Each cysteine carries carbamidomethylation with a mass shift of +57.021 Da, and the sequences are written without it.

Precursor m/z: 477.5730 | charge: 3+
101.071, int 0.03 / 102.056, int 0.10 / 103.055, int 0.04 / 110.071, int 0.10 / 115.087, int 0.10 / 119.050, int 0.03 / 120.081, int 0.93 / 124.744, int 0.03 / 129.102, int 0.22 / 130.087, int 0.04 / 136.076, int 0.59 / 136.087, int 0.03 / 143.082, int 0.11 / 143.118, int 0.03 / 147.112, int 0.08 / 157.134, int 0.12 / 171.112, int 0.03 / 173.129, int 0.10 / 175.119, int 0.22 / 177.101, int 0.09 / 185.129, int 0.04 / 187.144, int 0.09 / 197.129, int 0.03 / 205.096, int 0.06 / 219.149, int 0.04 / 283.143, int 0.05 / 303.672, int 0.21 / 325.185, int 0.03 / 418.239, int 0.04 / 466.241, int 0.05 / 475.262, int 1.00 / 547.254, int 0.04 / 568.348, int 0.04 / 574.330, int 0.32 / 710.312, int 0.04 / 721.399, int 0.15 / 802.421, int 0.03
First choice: AAGFEAYFVGGSVR - 0.99
Molecular formula: C66H95N17O19 | Calculated mass: 1429.6990 Da | Error: -1.3 ppm | Share of listed intensity explained: 72% | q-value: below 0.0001 | Protein match: CCA-adding enzyme (cca, Q8DUL8) | Organism: Streptococcus mutans | Order not fixed by the main ion series: G3-A6, G11-V13
Ion assignments: {"y(5)": 475.262, "imm. F": 120.081, "imm. Y": 136.076, "y(6)": 574.330, "y(1)": 175.119, "y(7)": 721.399, "b(2)": 143.082, "a(2)": 115.087, "imm. E": 102.056, "GF-CO internal": 177.101, "GF internal": 205.096, "y(4)": 418.239, "b(6)": 547.254, "b(7)": 710.312}

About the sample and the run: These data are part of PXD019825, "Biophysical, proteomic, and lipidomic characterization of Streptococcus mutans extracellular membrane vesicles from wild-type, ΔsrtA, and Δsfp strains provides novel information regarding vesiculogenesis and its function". The sample was sourced from Streptococcus mutans serotype C. Conditions of this sample: material: cytoplasmic membrane; medium: Terleckyj defined medium; genotype: wild type. Proteolytic enzyme: trypsin. Acquired on Q Exactive HF.